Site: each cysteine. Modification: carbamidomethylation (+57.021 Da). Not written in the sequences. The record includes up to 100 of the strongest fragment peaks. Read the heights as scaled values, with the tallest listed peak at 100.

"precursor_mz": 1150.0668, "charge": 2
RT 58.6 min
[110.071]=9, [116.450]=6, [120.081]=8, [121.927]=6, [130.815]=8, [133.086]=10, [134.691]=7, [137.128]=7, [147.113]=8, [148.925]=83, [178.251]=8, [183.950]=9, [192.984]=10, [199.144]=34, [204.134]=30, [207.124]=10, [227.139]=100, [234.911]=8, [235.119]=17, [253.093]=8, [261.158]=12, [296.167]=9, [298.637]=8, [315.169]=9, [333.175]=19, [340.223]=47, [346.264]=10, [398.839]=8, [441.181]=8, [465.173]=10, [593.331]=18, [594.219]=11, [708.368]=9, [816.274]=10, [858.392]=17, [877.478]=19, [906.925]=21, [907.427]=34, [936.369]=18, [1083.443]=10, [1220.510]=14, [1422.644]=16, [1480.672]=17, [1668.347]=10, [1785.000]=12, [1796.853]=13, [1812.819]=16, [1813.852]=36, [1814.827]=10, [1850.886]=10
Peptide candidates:
#1 [Delta:H(2)C(2)]-SLLFPHDDENLDGLNFLEGK (prob. 40%)
Interpreted peaks:
* 227.139 = b2
* 340.223 = b3
* 907.427 = y16^2+ M+1
* 199.144 = a2
* 204.134 = y2
* 906.925 = y16^2+
* 333.175 = y3
* 877.478 = y8
* 593.331 = y5
* 235.119 = int(PH)
* 858.392 = y15^2+
* 1422.644 = b12
* 261.158 = int(LF)
* 594.219 = int(PHDDE)
* 465.173 = int(PHDD)
* 207.124 = int(PH-CO)
* 315.169 = y3-H2O
* 110.071 = imm H
* 120.081 = imm F
* 147.113 = y1
* 253.093 = int(HD)

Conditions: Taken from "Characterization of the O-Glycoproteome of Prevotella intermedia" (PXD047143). In terms of species, the sample is from Prevotella intermedia ATCC 25611 = DSM 20706. Sample conditions: strain: ATCC 25611. Protease used: trypsin. Run on Orbitrap Fusion Lumos.